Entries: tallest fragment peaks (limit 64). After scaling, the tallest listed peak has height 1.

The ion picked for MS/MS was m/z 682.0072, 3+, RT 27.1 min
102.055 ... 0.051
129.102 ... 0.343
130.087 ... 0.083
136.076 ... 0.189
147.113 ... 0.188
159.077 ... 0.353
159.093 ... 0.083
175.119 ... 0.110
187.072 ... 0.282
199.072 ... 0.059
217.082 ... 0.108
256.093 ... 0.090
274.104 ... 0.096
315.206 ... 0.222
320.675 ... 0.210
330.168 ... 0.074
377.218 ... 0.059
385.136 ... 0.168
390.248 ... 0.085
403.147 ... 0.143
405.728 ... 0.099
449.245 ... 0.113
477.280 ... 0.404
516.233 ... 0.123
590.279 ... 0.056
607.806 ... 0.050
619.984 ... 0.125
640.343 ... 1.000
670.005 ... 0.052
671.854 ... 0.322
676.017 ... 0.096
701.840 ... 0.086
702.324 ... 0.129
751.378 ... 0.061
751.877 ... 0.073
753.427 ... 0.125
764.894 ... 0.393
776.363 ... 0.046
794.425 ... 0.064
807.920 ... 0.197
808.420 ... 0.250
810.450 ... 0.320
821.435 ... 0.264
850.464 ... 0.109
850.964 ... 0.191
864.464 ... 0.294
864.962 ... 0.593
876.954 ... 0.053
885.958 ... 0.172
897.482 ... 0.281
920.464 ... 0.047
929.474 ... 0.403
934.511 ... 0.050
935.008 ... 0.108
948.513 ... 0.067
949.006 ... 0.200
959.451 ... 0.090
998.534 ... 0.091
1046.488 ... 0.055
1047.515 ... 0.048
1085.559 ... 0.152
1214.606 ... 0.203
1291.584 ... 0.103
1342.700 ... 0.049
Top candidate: DASELWKESTSGIYSSKR [high]
Modifications: none
Monoisotopic mass: 2042.9909 Da
Explained intensity: 67%
Protein match: tRNA (pseudouridine(54)-N(1))-methyltransferase (trmY, Q6LYR4)
Order taken from the database: D1-A2, S16-K17
Annotated peaks: [(640.343, "y5"), (477.280, "y4"), (929.474, "y16²⁺"), (764.894, "y13²⁺"), (159.077, "a2"), (671.854, "y12²⁺"), (810.450, "y7"), (187.072, "b2"), (897.482, "y8"), (821.435, "y14²⁺"), (320.675, "y5²⁺"), (1214.606, "y11"), (136.076, "Y immonium"), (885.958, "y15²⁺"), (385.136, "b4-H2O"), (1085.559, "y10"), (403.147, "b4"), (753.427, "y6"), (619.984, "y16³⁺"), (516.233, "b5"), (449.245, "y8²⁺"), (175.119, "y1"), (217.082, "int SE"), (1291.584, "b12"), (405.728, "y7²⁺"), (274.104, "b3"), (998.534, "y9"), (959.451, "b8"), (256.093, "b3-H2O"), (390.248, "y3"), (159.093, "W immonium"), (330.168, "int SEL"), (199.072, "int SE-H2O"), (377.218, "y6²⁺"), (1046.488, "b9"), (876.954, "y15-H2O²⁺"), (102.055, "E immonium"), (607.806, "y11²⁺"), (1342.700, "y12"), (920.464, "y16-H2O²⁺")]

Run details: The study's record names Nitratidesulfovibrio vulgaris str. Hildenborough and Methanococcus maripaludis S2. Sample details: treatment: monoculture; material: whole cells; medium: CCMA medium, anaerobic, 37 °C; time: stationary phase. The peptides result from digestion with trypsin. MS2 spectra: HCD, acquired on Orbitrap Exploris 480.